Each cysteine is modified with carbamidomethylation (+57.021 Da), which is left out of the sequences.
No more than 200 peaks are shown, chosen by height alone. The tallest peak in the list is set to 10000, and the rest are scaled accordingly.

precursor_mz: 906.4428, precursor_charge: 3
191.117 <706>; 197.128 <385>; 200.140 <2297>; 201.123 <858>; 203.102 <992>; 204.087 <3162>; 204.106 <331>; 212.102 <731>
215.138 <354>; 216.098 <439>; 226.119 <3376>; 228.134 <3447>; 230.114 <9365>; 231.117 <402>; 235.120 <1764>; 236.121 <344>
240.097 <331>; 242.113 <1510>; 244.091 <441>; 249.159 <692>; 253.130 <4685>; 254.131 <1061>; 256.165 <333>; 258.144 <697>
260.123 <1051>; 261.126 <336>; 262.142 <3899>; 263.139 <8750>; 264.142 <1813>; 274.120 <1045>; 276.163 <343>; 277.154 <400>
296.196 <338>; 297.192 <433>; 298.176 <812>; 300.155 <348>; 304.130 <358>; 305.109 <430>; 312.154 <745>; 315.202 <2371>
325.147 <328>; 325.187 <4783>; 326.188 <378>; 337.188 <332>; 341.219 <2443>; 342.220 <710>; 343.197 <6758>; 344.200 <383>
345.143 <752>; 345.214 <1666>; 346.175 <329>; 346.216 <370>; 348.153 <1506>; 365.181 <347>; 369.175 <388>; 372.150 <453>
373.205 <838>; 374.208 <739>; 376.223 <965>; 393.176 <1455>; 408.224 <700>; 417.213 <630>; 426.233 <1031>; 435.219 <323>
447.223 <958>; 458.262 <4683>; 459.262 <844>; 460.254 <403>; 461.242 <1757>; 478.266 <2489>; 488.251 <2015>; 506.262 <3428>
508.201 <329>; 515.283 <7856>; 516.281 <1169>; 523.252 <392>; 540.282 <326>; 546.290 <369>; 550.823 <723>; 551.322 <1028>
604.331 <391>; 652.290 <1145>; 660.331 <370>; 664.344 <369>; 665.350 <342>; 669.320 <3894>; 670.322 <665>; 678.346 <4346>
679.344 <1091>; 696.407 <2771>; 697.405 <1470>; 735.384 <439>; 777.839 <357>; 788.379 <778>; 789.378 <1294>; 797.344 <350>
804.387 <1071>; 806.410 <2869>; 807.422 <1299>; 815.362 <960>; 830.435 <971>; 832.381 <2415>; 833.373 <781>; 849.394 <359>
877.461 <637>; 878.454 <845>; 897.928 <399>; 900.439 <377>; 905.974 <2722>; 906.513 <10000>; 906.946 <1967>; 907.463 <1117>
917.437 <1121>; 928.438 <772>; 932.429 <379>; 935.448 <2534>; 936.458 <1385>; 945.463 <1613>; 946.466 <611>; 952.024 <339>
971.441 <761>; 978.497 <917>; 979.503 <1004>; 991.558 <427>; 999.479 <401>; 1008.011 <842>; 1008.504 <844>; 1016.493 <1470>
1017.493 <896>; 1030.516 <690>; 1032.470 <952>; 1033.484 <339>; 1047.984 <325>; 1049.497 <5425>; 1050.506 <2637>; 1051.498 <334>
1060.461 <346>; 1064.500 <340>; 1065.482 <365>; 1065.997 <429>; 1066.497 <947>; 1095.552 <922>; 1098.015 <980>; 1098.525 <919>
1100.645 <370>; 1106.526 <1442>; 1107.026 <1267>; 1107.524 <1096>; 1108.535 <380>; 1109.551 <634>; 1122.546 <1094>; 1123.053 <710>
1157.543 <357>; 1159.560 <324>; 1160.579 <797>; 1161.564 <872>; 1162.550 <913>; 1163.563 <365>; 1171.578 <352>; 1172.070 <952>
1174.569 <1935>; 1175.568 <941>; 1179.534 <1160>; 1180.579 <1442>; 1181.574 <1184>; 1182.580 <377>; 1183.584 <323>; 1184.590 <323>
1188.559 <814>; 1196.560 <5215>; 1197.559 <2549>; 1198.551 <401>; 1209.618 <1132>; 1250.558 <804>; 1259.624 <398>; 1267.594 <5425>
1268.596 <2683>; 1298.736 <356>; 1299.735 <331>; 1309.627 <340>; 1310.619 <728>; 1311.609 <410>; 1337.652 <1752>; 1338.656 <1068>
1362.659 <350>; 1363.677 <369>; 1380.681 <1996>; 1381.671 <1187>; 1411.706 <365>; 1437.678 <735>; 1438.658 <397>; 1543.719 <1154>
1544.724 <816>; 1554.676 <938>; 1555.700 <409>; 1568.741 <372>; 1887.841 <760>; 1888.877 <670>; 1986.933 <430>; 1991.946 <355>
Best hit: SAALYPQVTNEYLAFNEQYGPVDK (prob. 99%)
PTMs: none
Formula: C124H181N29O40
Calculated mass: 2716.3021 Da
Precursor error: +1.7 ppm
Intensity explained: 52%
From protein: Pyruvate carboxylase (PSYICH_LOCUS11609, A0A9P0CYZ9)
Position in protein: 1014-1037
Species: Psylliodes chrysocephalus
Neutral mass: 2716.307 Da
Peptide ends: one end was not made by the enzyme
Assigned peaks:
262.142,y2
458.262,y4
515.283,y5
258.144,y5 2+
678.346,y6
806.410,y7
935.448,y8
1049.497,y9
1196.560,y10
1267.594,y11
1380.681,y12
1543.719,y13
1986.933,y17
1106.526,y19 2+
230.114,b3
343.197,b4
506.262,b5
830.435,b8
1174.569,b11
1337.652,b12
660.331,y6-H2O
789.378,y7-NH3
917.437,y8-H2O
1032.470,y9-NH3
1179.534,y10-NH3
1250.558,y11-NH3
1362.659,y12-H2O
1098.015,y19-NH3 2+
212.102,b3-H2O
325.187,b4-H2O
488.251,b5-H2O
1157.543,b11-NH3
315.202,a4
478.266,a5
900.439,p-H2O 3+
197.128,internal PV
200.140,internal QV-CO
201.123,internal VT
216.098,internal TN
226.119,internal PQ
228.134,internal QV
244.091,internal NE
249.159,internal LY-CO
256.165,internal AAL
277.154,internal LY
312.154,internal PVD
345.143,internal TNE
369.175,internal GPVD
372.150,internal NEQ
374.208,internal LYP
417.213,internal YGPV
426.233,internal PQVT
508.201,internal TNEY
540.282,internal PQVTN
669.320,internal PQVTNE
231.117,b3 iso1
326.188,b4-H2O iso1
344.200,b4 iso1
459.262,y4 iso1
670.322,internal PQVTNE iso1
679.344,y6 iso1
936.458,y8 iso1
1050.506,y9 iso1
1098.525,y19-NH3 2+ iso1
1107.026,y19 2+ iso1
1107.524,y19 2+ iso2
1175.568,b11 iso1
1197.559,y10 iso1
1268.596,y11 iso1
1338.656,b12 iso1
1544.724,y13 iso1

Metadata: Organism: Psylliodes chrysocephalus. Whole bodies of four females pooled, urea/thiourea extraction, chloroform/methanol precipitation, trypsin digestion in RapiGest, C18 StageTip cleanup; nano-LC reversed phase on Q Exactive HF, data-dependent top-10 HCD, label-free quantification in MaxQuant. Sample details: material: whole body, adult females (pool of 4). Protease used: trypsin. The spectra were recorded with HCD fragmentation.